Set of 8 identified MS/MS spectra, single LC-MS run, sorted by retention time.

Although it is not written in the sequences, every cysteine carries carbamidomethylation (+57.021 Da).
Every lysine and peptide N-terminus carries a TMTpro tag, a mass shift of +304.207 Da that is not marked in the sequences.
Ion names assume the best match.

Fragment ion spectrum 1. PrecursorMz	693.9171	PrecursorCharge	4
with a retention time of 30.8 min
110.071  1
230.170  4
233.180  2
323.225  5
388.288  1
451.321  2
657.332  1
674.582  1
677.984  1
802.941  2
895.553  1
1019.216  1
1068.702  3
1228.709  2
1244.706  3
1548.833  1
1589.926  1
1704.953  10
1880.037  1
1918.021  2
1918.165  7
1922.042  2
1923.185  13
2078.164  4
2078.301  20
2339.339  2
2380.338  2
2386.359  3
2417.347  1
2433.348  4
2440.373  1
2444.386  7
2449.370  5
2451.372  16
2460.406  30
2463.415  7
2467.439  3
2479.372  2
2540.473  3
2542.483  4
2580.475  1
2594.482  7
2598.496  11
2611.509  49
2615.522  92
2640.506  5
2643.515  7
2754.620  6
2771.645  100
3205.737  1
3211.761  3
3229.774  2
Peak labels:
451.32,y1 +K
1068.70,y4 +QGK
1880.04,y12
1589.93,b9
1704.95,b10 +D
Call: KRPAENGVEDQGKK (highly likely, 90%)
Molecular formula: C96[13C]28H210N26[15N]8O35
Explained intensity: 4%
Backbone bonds with an ion: 4 of 13
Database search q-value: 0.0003

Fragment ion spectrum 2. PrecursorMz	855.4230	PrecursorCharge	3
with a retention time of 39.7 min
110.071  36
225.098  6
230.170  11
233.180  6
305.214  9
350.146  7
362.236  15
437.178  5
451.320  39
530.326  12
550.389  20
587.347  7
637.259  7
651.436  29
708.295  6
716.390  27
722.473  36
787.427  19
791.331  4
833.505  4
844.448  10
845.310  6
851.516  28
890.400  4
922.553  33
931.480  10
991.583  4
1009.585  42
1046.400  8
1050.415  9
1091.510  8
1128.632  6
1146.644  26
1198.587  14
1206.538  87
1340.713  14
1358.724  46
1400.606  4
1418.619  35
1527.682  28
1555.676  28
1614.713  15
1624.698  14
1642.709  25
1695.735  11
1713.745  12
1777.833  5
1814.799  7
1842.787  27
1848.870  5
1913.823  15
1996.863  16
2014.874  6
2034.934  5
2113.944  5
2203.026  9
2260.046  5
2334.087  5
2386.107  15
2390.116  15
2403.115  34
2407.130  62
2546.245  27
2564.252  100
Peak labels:
451.32,y1 +K
550.39,y2 +V
651.44,y3 +T
722.47,y4 +A
851.52,y5 +E
922.55,y6 +A
1009.59,y7 +S
1146.64,y8 +H
1358.72,y10 +PD
1777.83,y14
1848.87,y15 +A
2034.93,y17 +GE
2203.03,y19 +PA
362.24,b1 +G
530.33,b3 +PA
587.35,b4 +G
716.39,b5 +E
787.43,b6 +A
844.45,b7 +G
931.48,b8 +S
1091.51,b9 +C
1206.54,b10 +D
1418.62,b12 +PD
1555.68,b13 +H
1642.71,b14 +S
1713.75,b15 +A
1842.79,b16 +E
1913.82,b17 +A
2014.87,b18 +T
2113.94,b19 +V
833.51,y5-H2O
991.58,y7-H2O
1128.63,y8-H2O
1340.71,y10-H2O
1400.61,b12-H2O
1624.70,b14-H2O
1695.74,b15-H2O
1996.86,b18-H2O
1527.68,a13
1614.71,a14
1814.80,a16
2564.25,p
225.10,int HS
350.15,int PDH
437.18,int PDHS
637.26,int PDHSAE
110.07,immonium H
305.21,whole tag
Call: GPAGEAGSCDPDHSAEATVK (almost certain, 99%)
Molecular formula: C94[13C]14H172N26[15N]4O39S
Explained intensity: 81%
Backbone bonds with an ion: 17 of 19
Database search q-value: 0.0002

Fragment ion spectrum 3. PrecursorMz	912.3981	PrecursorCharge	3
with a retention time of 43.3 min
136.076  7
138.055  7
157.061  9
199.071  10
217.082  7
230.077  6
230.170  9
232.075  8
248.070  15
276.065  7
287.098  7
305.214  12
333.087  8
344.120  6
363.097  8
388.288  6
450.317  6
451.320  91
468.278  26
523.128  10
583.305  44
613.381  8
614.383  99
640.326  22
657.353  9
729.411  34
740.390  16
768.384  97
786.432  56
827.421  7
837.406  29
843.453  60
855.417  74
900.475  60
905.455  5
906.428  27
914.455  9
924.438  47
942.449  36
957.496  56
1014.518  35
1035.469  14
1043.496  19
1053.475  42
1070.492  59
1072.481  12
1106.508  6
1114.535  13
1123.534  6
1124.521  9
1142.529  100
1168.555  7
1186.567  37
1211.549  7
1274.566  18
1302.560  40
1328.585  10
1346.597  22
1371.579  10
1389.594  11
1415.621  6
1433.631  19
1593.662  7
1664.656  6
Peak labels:
451.32,y1 +K
614.38,y2 +Y
729.41,y3 +D
786.43,y4 +G
843.45,y5 +G
900.48,y6 +G
957.50,y7 +G
1014.52,y8 +G
1186.57,y10 +DG
1346.60,y11 +C
1433.63,y12 +S
1593.66,y13 +C
468.28,b1 +Y
583.31,b2 +D
640.33,b3 +G
768.38,b4 +Q
855.42,b5 +S
942.45,b6 +S
1142.53,b8 +EA
1302.56,b9 +C
1389.59,b10 +S
1664.66,b12 +CD
1168.56,y10-H2O
1328.59,y11-H2O
1415.62,y12-H2O
837.41,b5-H2O
924.44,b6-H2O
1053.48,b7-H2O
1124.52,b8-H2O
1371.58,b10-H2O
740.39,a4
827.42,a5
914.46,a6
1114.54,a8
1274.57,a9
199.07,int SE-H2O
217.08,int SE
230.08,int DGG
232.08,int AC
248.07,int CS
276.07,int CD
287.10,int DGGG
333.09,int CDG
363.10,int SCD
523.13,int CSCD
136.08,immonium Y
305.21,whole tag
Call: YDGQSSEACSCDGGGGGGDYK (almost certain, 99%)
Molecular formula: C98[13C]14H169N27[15N]4O44S2
Explained intensity: 86%
Backbone bonds with an ion: 19 of 20
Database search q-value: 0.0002

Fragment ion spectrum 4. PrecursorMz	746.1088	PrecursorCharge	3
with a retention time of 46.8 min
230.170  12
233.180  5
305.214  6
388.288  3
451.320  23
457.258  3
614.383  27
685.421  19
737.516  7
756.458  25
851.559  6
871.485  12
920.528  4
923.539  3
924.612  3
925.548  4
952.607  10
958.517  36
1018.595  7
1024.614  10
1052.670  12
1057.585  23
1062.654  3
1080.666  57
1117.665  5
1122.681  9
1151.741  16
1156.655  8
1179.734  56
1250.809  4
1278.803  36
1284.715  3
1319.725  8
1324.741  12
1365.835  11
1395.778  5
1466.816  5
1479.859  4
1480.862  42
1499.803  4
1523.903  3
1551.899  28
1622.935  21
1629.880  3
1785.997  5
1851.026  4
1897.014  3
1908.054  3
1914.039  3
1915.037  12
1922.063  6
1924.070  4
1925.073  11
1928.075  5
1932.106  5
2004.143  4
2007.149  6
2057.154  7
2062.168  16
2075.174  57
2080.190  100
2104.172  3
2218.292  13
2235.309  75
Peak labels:
451.32,y1 +K
614.38,y2 +Y
685.42,y3 +A
756.46,y4 +A
871.49,y5 +D
958.52,y6 +S
1057.59,y7 +V
1156.66,y8 +V
1284.72,y9 +Q
1499.80,y11 +NT
737.52,b1 +K
851.56,b2 +N
952.61,b3 +T
1080.67,b4 +Q
1179.73,b5 +V
1278.80,b6 +V
1365.84,b7 +S
1480.86,b8 +D
1551.90,b9 +A
1622.94,b10 +A
1786.00,b11 +Y
1062.65,b4-H2O
924.61,a3
1052.67,a4
1151.74,a5
1250.81,a6
1523.90,a9
305.21,whole tag
Call: KNTQVVSDAAYK (almost certain, 99%)
Molecular formula: C81[13C]21H169N19[15N]6O29
Explained intensity: 53%
Backbone bonds with an ion: 11 of 11
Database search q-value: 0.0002

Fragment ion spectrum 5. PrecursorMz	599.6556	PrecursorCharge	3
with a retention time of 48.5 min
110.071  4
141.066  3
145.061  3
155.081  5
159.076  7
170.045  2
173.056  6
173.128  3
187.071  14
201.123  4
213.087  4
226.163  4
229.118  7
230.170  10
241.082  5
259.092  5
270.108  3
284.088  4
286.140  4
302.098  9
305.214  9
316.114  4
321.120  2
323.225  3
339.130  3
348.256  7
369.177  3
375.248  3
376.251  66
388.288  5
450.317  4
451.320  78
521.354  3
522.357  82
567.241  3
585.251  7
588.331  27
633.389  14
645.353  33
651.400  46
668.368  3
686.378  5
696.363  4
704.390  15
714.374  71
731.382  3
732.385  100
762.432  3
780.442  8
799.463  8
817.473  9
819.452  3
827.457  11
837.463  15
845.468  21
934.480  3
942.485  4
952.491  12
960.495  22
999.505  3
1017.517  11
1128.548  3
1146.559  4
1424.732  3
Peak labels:
451.32,y1 +K
226.16,y1(2+)
522.36,y2 +A
651.40,y3 +E
780.44,y4 +E
837.46,y5 +G
952.49,y6 +D
376.25,b1 +A
588.33,b3 +PD
645.35,b4 +G
732.39,b5 +S
845.47,b6 +L
960.50,b7 +D
1017.52,b8 +G
1146.56,b9 +E
633.39,y3-H2O
762.43,y4-H2O
819.45,y5-H2O
934.48,y6-H2O
714.37,b5-H2O
827.46,b6-H2O
942.49,b7-H2O
999.51,b8-H2O
1128.55,b9-H2O
348.26,a1
704.39,a5
817.47,a6
145.06,int GS
159.08,int GE-CO
173.06,int DG
173.13,int SL-CO
187.07,int GE
201.12,int SL
213.09,int PD
229.12,int LD
241.08,int EE-H2O
259.09,int EE
270.11,int PDG
284.09,int DGE-H2O
286.14,int LDG
302.10,int DGE
316.11,int GEE
585.25,int PDGSLD
305.21,whole tag
Call: APDGSLDGEEAK (almost certain, 99%)
Molecular formula: C64[13C]14H127N15[15N]4O28
Explained intensity: 91%
Backbone bonds with an ion: 10 of 11
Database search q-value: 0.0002

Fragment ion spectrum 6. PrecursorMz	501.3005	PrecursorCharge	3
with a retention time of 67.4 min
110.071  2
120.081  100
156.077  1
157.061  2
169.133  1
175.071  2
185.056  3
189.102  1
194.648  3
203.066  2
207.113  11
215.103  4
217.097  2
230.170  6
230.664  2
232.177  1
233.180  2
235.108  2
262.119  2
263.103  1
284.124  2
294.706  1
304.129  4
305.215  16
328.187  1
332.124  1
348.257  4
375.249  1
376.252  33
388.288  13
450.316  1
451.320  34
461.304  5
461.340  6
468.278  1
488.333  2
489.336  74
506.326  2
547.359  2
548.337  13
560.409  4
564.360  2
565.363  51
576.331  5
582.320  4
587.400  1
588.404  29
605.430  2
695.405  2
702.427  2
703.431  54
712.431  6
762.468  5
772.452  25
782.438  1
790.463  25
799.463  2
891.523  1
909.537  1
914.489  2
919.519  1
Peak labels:
451.32,y1 +K
565.36,y2 +N
712.43,y3 +F
799.46,y4 +S
914.49,y5 +D
376.25,b1 +A
489.34,b2 +L
588.40,b3 +V
703.43,b4 +D
790.46,b5 +S
548.34,y2-NH3
695.41,y3-NH3
782.44,y4-NH3
772.45,b5-H2O
919.52,b6-H2O
348.26,a1
461.34,a2
560.41,a3
762.47,a5
175.07,int DS-CO
185.06,int DS-H2O
203.07,int DS
207.11,int SF-CO
215.10,int VD
217.10,int SF-H2O
235.11,int SF
262.12,int FN
328.19,int LVD
120.08,immonium F
305.22,whole tag
Call: ALVDSFNK (almost certain, 99%)
Molecular formula: C56[13C]14H114N12[15N]4O19
Explained intensity: 87%
Backbone bonds with an ion: 7 of 7
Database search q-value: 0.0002

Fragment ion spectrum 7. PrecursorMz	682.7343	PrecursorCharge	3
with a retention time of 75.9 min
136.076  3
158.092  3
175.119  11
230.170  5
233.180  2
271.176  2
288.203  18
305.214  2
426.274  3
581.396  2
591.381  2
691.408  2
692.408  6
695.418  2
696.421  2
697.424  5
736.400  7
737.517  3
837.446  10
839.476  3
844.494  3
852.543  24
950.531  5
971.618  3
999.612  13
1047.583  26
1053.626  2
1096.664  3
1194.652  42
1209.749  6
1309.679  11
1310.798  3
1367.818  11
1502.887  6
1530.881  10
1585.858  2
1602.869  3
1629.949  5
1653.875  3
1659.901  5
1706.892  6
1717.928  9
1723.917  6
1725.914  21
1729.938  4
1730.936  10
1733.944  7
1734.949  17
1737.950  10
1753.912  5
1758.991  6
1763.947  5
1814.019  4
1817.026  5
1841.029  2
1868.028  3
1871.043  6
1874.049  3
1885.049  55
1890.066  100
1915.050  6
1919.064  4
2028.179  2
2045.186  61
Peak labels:
175.12,y1 +R
288.20,y2 +L
736.40,y6
837.45,y7 +T
950.53,y8 +L
1047.58,y9 +P
1194.65,y10 +F
1309.68,y11 +D
737.52,b1 +K
852.54,b2 +D
999.61,b3 +F
1096.66,b4 +P
1209.75,b5 +L
1310.80,b6 +T
1367.82,b7 +G
1530.88,b8 +Y
1629.95,b9 +V
1758.99,b10 +E
158.09,y1-NH3
271.18,y2-NH3
971.62,a3
1502.89,a8
136.08,immonium Y
305.21,whole tag
Call: KDFPLTGYVELR (almost certain, 99%)
Molecular formula: C83[13C]14H154N18[15N]4O25
Explained intensity: 37%
Backbone bonds with an ion: 11 of 11
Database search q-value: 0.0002

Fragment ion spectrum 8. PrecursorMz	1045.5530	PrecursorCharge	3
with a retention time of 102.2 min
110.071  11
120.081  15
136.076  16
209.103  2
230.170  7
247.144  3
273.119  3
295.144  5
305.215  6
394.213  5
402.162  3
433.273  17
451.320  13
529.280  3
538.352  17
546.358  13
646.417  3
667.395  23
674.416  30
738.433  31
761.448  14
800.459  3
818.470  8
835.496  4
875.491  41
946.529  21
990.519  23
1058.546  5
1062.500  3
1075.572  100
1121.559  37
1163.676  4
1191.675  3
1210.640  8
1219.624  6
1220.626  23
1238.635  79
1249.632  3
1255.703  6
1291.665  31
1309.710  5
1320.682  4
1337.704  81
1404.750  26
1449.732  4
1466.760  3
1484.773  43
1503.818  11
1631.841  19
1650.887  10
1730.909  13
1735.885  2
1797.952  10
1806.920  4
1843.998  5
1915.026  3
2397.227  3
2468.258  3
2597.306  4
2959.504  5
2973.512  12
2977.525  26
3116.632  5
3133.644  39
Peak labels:
451.32,y1 +K
538.35,y2 +S
667.40,y3 +E
738.43,y4 +A
875.49,y5 +H
990.52,y6 +D
1121.56,y7 +M
1220.63,y8 +V
1291.67,y9 +A
1404.75,y10 +L
1503.82,y11 +V
1650.89,y12 +F
1797.95,y13 +F
433.27,b1 +Q
546.36,b2 +L
674.42,b3 +Q
761.45,b4 +S
818.47,b5 +G
946.53,b6 +Q
1075.57,b7 +E
1238.64,b8 +Y
1337.70,b9 +V
1484.77,b10 +F
1631.84,b11 +F
1730.91,b12 +V
1844.00,b13 +L
1915.03,b14 +A
2397.23,b18
2468.26,b19 +A
2597.31,b20 +E
800.46,b5-H2O
1058.55,b7-NH3
1320.68,b9-NH3
1466.76,b10-H2O
646.42,a3
1210.64,a8
1309.71,a9
209.10,int HA
247.14,int VF
273.12,int QSG
295.14,int FF
394.21,int VFF
402.16,int SGQE
110.07,immonium H
120.08,immonium F
136.08,immonium Y
305.22,whole tag
Call: QLQSGQEYVFFVLAVMDHAESK (almost certain, 99%)
Molecular formula: C130[13C]14H222N30[15N]4O41S
Explained intensity: 86%
Backbone bonds with an ion: 21 of 21
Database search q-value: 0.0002

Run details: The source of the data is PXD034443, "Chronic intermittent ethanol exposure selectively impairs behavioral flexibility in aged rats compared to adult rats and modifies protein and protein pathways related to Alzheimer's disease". Organism of origin: Rattus norvegicus. Sample details: material: hippocampus; time: young adult (8 weeks old at start); tmt mix: ethanol gavage and water gavage rats; fraction: 11. Proteolytic enzyme: trypsin. Instrument | Q Exactive HF.